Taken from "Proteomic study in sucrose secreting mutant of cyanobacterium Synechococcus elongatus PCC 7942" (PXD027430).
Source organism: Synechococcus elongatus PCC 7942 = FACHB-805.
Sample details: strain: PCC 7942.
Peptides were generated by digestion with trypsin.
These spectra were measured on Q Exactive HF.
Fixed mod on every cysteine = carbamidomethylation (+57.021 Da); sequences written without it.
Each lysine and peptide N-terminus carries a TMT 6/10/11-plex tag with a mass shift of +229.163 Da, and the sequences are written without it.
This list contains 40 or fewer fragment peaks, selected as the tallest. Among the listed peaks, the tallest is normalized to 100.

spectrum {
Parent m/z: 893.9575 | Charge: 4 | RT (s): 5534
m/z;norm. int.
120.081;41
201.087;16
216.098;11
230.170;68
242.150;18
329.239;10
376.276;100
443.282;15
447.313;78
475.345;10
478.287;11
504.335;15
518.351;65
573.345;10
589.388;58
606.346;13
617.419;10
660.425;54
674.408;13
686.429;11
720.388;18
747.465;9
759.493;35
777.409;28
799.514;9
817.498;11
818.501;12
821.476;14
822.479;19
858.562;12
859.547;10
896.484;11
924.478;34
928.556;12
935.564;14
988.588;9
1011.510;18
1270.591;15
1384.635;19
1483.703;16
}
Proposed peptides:
  VNYNGFSGSDGGVNTNNFAEAELQVVAAAAK, probability 0.99
Modified residues: only the fixed ones
Chemical formula: C150[13C]8H244N40[15N]2O52
Mass error: +1.7 ppm
Matched intensity: 79%
Bonds covered: 17 of 30
From protein: Photosystem I reaction center subunit IV (psaE, Q31NL7)
Organism: Synechococcus elongatus
Neutral mass: 3571.801 Da
Residues whose order the peaks leave open: G8-D10, N14-Q24
Annotated peaks: imm(F) at 120.081 | internal-AE at 201.087 | internal-NT at 216.098 | intact tag at 230.170 | internal-LQ at 242.150 | b(1) at 329.239 | y(1) at 376.276 | b(2) at 443.282 | y(2) at 447.313 | y(3) at 518.351 | y(4) at 589.388 | b(3) at 606.346 | y(5) at 660.425 | b(4) at 720.388 | y(6) at 759.493 | b(5) at 777.409 | y(7) at 858.562 | a(6) at 896.484 | b(6) at 924.478 | b(7) at 1011.510 | b(10) at 1270.591 | b(12) at 1384.635 | b(13) at 1483.703